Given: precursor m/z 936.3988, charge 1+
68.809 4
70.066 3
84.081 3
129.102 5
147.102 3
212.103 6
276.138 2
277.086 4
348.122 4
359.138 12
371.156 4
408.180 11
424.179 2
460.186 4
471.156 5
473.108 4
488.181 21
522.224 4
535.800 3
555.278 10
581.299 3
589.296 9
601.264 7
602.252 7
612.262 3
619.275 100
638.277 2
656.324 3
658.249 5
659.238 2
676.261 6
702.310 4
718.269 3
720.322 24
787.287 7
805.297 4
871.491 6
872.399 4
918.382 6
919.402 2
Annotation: {"408.180": "y3 +M[Oxidation]EL", "522.224": "y4 +N", "619.275": "y5 +P", "720.322": "y6 +T", "676.261": "b6", "805.297": "b7 +E", "555.278": "y5-CH4SO", "601.264": "y5-H2O", "602.252": "y5-NH3", "656.324": "y6-CH4SO", "702.310": "y6-H2O", "612.262": "b6-CH4SO", "658.249": "b6-H2O", "659.238": "b6-NH3", "787.287": "b7-H2O", "872.399": "p-CH4SO", "918.382": "p-H2O", "212.103": "internal-PN", "277.086": "internal-M[Oxidation]E", "359.138": "internal-PNM[Oxidation]", "460.186": "internal-TPNM[Oxidation]", "488.181": "internal-PNM[Oxidation]E", "70.066": "imm(P)"}
Match: SETPNM[Oxidation]EL
Probability correct: 99%
Competing matches: none
Mods: oxidation on M6 | Elemental formula: C37H61N9O17S | Calculated mass: 935.3906 Da | Mass error: +1.0 ppm | Bond coverage: 6 of 7 | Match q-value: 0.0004 | Protein match: S100P-binding protein (S100PBP, Q96BU1) | Residues: 245-252 | Observed mass: 935.392 Da

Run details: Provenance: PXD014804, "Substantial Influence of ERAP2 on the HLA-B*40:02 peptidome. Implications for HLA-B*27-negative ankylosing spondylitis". Origin (species): Homo sapiens. The spectra come from peptides that were not subjected to protease digestion. Recorded with HCD fragmentation (instrument: Q Exactive).